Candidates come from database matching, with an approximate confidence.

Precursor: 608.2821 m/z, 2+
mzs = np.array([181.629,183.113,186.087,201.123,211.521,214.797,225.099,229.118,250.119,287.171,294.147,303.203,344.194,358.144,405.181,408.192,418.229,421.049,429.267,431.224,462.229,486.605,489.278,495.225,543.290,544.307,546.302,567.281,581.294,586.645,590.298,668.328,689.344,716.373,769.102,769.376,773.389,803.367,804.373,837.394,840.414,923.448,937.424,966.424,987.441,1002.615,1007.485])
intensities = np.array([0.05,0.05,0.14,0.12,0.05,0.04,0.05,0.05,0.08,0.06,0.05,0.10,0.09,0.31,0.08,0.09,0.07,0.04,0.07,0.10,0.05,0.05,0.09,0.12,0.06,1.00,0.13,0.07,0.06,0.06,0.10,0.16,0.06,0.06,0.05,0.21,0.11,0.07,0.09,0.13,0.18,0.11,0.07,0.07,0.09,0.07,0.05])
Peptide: EVM[+15.9949]ATSYDGVK (confident)
PTMs: oxidation on M3 | Molecular formula: C51H82N12O20S | Precursor error: +0.6 ppm | Matched intensity: 29% | Backbone bonds with an ion: 7 of 10 | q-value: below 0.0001 | From protein: prolyl oligopeptidase (CT1301, Q8KCV9) | Organism: Chlorobaculum tepidum | Order not fixed by the main ion series: E1-V2, G9-K11
Peak annotations: 201.123 a2 | 229.118 b2 | 303.203 y3 | 358.144 b3-H2O | 418.229 y4 | 581.294 y5 | 668.328 y6 | 769.376 y7 | 840.414 y8 | 923.448 y9-CH4SO | 987.441 y9

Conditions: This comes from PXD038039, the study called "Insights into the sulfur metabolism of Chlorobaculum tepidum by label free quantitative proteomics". Material from Chlorobaculum tepidum TLS was analysed. Experimental condition: material: whole cell lysate; time: 40 hours post incubation. The protein sample was treated with trypsin for digestion. How were the ions fragmented? By HCD.